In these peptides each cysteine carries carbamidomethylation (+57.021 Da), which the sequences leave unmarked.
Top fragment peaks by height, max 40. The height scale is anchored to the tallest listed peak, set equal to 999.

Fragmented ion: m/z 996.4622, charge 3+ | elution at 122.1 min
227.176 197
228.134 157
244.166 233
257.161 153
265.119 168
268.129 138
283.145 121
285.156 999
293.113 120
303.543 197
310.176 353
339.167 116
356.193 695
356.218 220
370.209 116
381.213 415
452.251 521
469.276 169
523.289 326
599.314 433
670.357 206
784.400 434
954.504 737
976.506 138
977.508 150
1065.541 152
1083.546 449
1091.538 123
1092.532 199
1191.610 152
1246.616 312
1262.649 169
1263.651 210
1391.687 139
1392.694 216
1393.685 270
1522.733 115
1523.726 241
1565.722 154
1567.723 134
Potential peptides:
1. NAVAITYTGDGGSSQGDFYEGINFAAAYK (very high)
Modified residues: none; Share of listed intensity explained: 67%; Bonds covered: 14 of 28; Protein match: Pyruvate dehydrogenase E1 component subunit alpha (pdhA, P60089); Protein positions: 166-194; Species: Staphylococcus aureus
Peak assignments:
227.176 197 n/a
228.134 157 int(IN)
244.166 233 n/a
257.161 153 a3
265.119 168 int(TY)
268.129 138 b3-17
283.145 121 n/a
285.156 999 b3
293.113 120 int(YE)
303.543 197 n/a
310.176 353 y2
339.167 116 b4-17
356.193 695 b4
356.218 220 n/a
370.209 116 n/a
381.213 415 y3
452.251 521 y4
469.276 169 b5
523.289 326 y5
599.314 433 n/a
670.357 206 y6
784.400 434 y7
954.504 737 y9
976.506 138 n/a
977.508 150 n/a
1065.541 152 y10-18
1083.546 449 y10
1091.538 123 n/a
1092.532 199 n/a
1191.610 152 n/a
1246.616 312 y11
1262.649 169 n/a
1263.651 210 n/a
1391.687 139 n/a
1392.694 216 n/a
1393.685 270 y12
1522.733 115 n/a
1523.726 241 n/a
1565.722 154 y14
1567.723 134 n/a
Apparently also in the isolation window: ILELMEAVDTYIPTPER, charge 2, m/z 995.51; its peaks: b2 227.18, b3 356.22, y5 599.31, y8 976.51, y9 1091.54

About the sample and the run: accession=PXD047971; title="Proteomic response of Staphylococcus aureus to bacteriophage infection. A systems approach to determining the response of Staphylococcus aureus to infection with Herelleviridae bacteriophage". The sample under study is from Staphylococcus aureus. Sample conditions: strain: SA191REV (sequence type 239); material: cells; medium: LB. The protease here was trypsin. Source instrument: Q Exactive HF.